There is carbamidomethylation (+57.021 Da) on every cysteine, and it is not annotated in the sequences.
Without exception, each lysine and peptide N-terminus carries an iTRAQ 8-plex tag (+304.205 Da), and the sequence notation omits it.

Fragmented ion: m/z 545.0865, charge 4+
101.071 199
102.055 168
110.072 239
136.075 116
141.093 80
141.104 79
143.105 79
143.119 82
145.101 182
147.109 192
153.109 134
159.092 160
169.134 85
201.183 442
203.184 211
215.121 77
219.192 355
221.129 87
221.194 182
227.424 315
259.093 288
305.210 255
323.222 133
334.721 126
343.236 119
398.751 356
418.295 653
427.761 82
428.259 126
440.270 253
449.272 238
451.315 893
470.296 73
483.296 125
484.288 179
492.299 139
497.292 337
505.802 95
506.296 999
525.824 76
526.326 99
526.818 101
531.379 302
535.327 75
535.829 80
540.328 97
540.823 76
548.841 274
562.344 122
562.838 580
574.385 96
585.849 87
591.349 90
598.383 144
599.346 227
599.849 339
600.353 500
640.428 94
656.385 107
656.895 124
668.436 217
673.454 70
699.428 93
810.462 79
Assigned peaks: 451.32 (y1), 598.38 (y2), 699.43 (y3), 418.30 (b1), 531.38 (b2), 668.44 (b3), 334.72 (b3++), 398.75 (b4++), 449.27 (b5++), 506.30 (b6++), 562.84 (b7++), 810.46 (y4-NH3), 440.27 (b5-H2O++), 497.29 (b6-H2O++), 540.82 (precursor-NH3++++), 101.07 (immonium Q), 110.07 (immonium H), 305.21 (intact tag)
Putative IDs:
1. LIHQTNLILQTFK (99%)
Monoisotopic mass: 2176.3193 Da | Explained intensity: 46% | Cleavages seen: 10 of 12 | Observed mass: 2176.317 Da

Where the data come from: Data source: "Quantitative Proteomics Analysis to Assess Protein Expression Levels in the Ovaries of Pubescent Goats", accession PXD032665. Biological source: Capra hircus. Conditions of this sample: strain: Anhui white goat; material: ovary; itraq mix: prepubertal and pubertal ovaries. The sample was digested using trypsin. Instrument: Q Exactive HF.